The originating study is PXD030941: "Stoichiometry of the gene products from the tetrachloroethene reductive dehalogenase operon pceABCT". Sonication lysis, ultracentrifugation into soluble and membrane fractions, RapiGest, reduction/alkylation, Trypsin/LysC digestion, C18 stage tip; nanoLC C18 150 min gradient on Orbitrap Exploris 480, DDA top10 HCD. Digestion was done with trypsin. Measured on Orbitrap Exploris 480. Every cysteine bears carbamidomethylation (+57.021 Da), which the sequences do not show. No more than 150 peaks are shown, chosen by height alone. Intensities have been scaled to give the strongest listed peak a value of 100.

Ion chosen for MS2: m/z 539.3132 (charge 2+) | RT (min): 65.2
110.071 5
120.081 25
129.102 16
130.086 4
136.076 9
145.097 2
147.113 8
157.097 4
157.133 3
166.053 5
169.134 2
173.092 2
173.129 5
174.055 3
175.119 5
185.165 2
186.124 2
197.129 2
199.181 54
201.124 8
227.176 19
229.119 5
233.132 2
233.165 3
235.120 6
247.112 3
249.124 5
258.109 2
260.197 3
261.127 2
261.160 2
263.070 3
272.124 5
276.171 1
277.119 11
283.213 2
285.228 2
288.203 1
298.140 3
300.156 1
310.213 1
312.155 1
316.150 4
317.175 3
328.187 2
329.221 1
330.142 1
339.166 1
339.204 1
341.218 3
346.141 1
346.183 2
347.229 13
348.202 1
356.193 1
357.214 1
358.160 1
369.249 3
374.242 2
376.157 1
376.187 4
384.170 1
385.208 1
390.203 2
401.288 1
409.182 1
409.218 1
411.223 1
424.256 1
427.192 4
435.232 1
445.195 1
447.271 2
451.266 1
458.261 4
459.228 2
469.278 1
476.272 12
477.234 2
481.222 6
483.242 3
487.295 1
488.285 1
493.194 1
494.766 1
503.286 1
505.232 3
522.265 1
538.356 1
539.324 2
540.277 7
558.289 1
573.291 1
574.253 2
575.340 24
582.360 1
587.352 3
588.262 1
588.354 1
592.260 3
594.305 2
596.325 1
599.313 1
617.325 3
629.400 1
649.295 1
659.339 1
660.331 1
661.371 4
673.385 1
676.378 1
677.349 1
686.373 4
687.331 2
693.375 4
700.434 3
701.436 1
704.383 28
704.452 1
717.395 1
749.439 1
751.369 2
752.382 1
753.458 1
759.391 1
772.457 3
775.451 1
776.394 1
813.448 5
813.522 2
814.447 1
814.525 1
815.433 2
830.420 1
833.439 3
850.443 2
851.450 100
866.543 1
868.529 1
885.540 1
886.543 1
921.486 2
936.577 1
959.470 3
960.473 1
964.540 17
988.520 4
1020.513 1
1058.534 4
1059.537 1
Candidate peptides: {"LLFEVESLK": "confident, 99%"}
Modifications: none; Elemental formula: C51H84N10O15; Theoretical neutral mass: 1076.6118 Da; Mass error: +0.1 ppm; Share of listed intensity explained: 63%; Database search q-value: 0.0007; Order taken from the database: none
Annotated peaks: 851.450 y7, 199.181 a2, 704.383 y6, 120.081 immonium F, 575.340 y5, 227.176 b2, 964.540 y8, 129.102 y1-H2O, 347.229 y3, 476.272 y4, 277.119 FE internal, 201.124 SL internal, 147.113 y1, 229.119 EV internal, 249.124 FE-CO internal, 173.129 SL-CO internal, 458.261 y4-H2O, 376.187 FEV internal, 686.373 y6-H2O, 316.150 VES internal, 130.086 y1-NH3, 233.165 LF-CO internal, 260.197 y2, 298.140 VES-H2O internal, 505.232 FEVE internal, 833.439 y7-H2O, 261.160 LF internal, 390.203 LFE internal, 374.242 b3, 358.160 EVE internal, 503.286 b4, 445.195 EVES internal, 329.221 y3-H2O
Another precursor seems to contribute: IAAEGIVEAYIHGGGR (3+), giving 175.119 y1, 346.183 y4, 385.208 b4, 483.242 y5, 596.325 y6, 759.391 y7, 959.470 y9, 1058.534 y10